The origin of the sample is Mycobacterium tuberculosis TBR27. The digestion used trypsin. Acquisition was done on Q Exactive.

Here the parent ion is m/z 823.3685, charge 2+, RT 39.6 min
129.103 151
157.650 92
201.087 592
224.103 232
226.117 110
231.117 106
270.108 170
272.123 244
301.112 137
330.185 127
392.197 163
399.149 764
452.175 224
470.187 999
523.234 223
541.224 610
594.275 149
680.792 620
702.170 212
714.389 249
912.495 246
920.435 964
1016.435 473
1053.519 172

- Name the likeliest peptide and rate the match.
  (-17.03)-QSAEAAANPQTAMMNK, confident, 99%

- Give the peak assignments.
  392.197 y3 | 523.234 y4 | 594.275 y5 | 920.435 y8 | 270.108 b3 | 399.149 b4 | 470.187 b5 | 541.224 b6 | 129.103 y1-H2O | 452.175 b5-H2O | 201.087 int AE | 226.117 int PQ | 272.123 int AEA

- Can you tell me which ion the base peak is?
  m/z 470.187 is identified as b5, representing the first 5 residues (QSAEA), charge 1+.

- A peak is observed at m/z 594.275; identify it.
  The annotation at m/z 594.275 is y5, which stands for the last 5 residues (AMMNK), charge 1+.

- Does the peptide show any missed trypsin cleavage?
  It has none.